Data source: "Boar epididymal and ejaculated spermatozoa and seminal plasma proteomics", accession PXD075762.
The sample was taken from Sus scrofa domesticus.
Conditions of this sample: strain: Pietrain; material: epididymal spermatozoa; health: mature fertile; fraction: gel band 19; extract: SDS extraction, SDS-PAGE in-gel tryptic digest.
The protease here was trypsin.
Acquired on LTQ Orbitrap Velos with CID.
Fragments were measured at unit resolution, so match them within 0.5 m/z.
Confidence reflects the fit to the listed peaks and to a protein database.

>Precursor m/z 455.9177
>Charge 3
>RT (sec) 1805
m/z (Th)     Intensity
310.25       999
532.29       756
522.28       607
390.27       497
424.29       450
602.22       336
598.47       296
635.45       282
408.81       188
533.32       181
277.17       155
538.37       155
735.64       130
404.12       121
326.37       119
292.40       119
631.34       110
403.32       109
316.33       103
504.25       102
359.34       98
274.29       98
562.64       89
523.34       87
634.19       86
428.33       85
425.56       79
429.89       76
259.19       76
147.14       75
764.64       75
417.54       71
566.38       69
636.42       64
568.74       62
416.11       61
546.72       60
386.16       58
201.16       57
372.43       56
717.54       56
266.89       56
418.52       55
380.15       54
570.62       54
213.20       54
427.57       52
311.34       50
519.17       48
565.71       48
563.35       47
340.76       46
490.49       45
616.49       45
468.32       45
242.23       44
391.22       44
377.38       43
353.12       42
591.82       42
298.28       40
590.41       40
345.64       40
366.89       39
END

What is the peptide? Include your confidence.
KALYGTTVEEVR (almost certain, 99%)

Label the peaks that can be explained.
274.29 y2, 316.33 y5(2+), 359.34 b7-H2O(2+), 366.89 y6(2+), 403.32 y3, 532.29 y4, 631.34 y5, 634.19 b6

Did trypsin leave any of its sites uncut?
1; cleavage was missed after K1.

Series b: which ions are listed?
b6.

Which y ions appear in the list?
y2, y3, y4, y5 and y6.